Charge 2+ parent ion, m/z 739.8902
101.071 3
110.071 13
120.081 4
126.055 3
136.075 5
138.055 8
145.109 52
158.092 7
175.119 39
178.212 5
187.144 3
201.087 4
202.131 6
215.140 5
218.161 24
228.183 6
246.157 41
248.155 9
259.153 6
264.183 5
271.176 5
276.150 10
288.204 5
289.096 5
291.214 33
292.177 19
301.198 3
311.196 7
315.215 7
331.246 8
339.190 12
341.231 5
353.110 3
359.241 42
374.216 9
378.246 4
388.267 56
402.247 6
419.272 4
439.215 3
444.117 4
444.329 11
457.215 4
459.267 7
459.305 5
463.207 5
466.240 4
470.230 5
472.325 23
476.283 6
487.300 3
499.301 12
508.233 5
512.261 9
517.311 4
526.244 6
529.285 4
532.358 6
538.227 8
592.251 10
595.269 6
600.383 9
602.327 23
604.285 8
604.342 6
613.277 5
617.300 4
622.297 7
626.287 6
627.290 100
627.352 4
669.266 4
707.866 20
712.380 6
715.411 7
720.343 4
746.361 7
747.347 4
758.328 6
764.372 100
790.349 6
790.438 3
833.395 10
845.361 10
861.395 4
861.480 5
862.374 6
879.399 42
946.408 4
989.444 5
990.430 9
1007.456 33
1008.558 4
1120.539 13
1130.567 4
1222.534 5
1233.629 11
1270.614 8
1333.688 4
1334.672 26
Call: [+144.1021]-TLIQN[+0.9840]C[+57.0215]GASTIR
Match confidence: 99%
Other candidates: none
Chemical formula: C58[13C]3H107N18[15N]O21S
Error: -1.5 ppm
Intensity explained: 45%
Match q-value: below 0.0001
Species: Mus musculus
Precursor neutral mass: 1477.766 Da
Matched peaks:
immonium Q 101.07
cleaved tag 145.11
y1-NH3 158.09
y1 175.12
a1 218.16
b1 246.16
y2-NH3 271.18
y2 288.20
C[+57.0215]GA internal 289.10
a2 331.25
b2-H2O 341.23
b2 359.24
a3 444.33
b3 472.33
y4 476.28
b4 600.38
y6 604.34
b5 715.41
y7-H2O 746.36
y7-NH3 747.35
y7 764.37
y8-H2O 861.40
y8-NH3 862.37
y8 879.40
y9-H2O 989.44
y9-NH3 990.43
y9 1007.46
y10 1120.54
y11 1233.63

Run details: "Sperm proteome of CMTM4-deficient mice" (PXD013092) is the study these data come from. The biological source of the sample is Mus musculus. Recorded for this sample: material: sperm; itraq mix: Cmtm4 knockout and wild type. The peptides come from proteins digested with trypsin. MS instrument: Q Exactive.